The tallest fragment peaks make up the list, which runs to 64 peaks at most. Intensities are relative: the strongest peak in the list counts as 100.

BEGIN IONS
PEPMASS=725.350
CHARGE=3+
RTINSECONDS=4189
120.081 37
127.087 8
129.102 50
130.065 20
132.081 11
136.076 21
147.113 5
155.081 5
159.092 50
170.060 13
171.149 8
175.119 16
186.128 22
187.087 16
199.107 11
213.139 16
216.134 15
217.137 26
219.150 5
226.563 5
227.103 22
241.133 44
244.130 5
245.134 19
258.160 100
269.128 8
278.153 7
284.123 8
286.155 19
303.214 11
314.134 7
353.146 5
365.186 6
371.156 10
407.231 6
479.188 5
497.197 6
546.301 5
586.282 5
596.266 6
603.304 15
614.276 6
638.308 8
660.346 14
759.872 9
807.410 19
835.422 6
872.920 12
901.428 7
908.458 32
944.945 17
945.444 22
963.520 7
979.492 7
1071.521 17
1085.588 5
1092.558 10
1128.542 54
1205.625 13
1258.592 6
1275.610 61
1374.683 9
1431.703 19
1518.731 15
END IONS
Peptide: WVSGPESGVFGYTFNNEKR (prob. 0.99)
Theoretical neutral mass: 2173.0229 Da; Explained intensity: 62%; Bonds covered: 15 of 18; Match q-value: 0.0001; From protein: Methyl-accepting chemotaxis protein (Ferpe_0218, H9UA26); Species: Fervidobacterium pennivorans; Precursor neutral mass: 2173.028 Da
Ion assignments: 175.119 (y1) | 303.214 (y2) | 546.301 (y4) | 660.346 (y5) | 807.410 (y6) | 908.458 (y7) | 1071.521 (y8) | 1128.542 (y9) | 1275.610 (y10) | 638.308 (y10++) | 1374.683 (y11) | 1431.703 (y12) | 1518.731 (y13) | 759.872 (y13++) | 872.920 (y15++) | 901.428 (y16++) | 944.945 (y17++) | 286.155 (b2) | 1258.592 (y10-NH3) | 258.160 (a2) | 127.087 (int GP-CO) | 155.081 (int GP) | 199.107 (int PE-CO) | 227.103 (int PE) | 244.130 (int VSG) | 284.123 (int GPE) | 314.134 (int PES) | 371.156 (int SGPE) | 120.081 (imm. F) | 136.076 (imm. Y) | 159.092 (imm. W) | 945.444 (y17++ isotope)

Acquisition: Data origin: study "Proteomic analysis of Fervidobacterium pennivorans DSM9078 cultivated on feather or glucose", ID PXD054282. This one is from Fervidobacterium pennivorans DSM 9078. Conditions of this sample: strain: DSM 9078; genome: CP003260. For digestion, trypsin was used. These spectra were measured on Orbitrap Exploris 480.